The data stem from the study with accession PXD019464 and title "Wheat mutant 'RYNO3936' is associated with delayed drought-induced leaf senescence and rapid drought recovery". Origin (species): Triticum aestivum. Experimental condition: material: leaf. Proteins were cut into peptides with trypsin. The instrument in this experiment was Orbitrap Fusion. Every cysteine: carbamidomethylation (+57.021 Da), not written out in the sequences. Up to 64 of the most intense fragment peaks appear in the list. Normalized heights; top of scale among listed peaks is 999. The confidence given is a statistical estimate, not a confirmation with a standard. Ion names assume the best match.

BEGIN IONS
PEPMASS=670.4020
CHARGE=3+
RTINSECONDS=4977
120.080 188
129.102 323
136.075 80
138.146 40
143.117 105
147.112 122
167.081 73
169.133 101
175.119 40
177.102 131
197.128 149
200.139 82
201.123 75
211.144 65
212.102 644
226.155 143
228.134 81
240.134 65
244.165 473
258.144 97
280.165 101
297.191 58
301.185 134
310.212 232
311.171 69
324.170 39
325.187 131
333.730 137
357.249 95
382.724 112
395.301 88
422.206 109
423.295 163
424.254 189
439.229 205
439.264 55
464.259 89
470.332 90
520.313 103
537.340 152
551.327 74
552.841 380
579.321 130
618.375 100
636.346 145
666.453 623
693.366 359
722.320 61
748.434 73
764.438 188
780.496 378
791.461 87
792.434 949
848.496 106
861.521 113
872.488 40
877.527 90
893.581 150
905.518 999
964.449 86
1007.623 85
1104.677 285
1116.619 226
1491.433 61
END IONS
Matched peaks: 147.11: y1; 244.17: y2; 357.25: y3; 470.33: y4; 666.45: y6; 333.73: y6²⁺; 780.50: y7; 893.58: y8; 1007.62: y9; 1104.68: y10; 552.84: y10²⁺; 258.14: b3; 579.32: b6; 636.35: b7; 693.37: b8; 792.43: b9; 905.52: b10; 1116.62: b12; 226.16: y2-H2O; 240.13: b3-H2O; 424.25: b5-H2O; 129.10: a2; 551.33: a6; 764.44: a9; 877.53: a10; 169.13: PV-CO internal; 197.13: PV internal; 200.14: NI-CO internal; 201.12: VT internal; 211.14: IP internal; 212.10: PN internal; 228.13: NI internal; 310.21: VIP internal; 311.17: NPV internal; 325.19: IPN internal; 423.30: PVLL internal; 439.23: PNIN internal
Peptide call: GVTIAHGGVIPNINPVLLPK
Assignment confidence: low, 50%
Runners-up: GVTIAHGGVLPNINPVLLPK - low, 50%
Observed mass: 2008.184 Da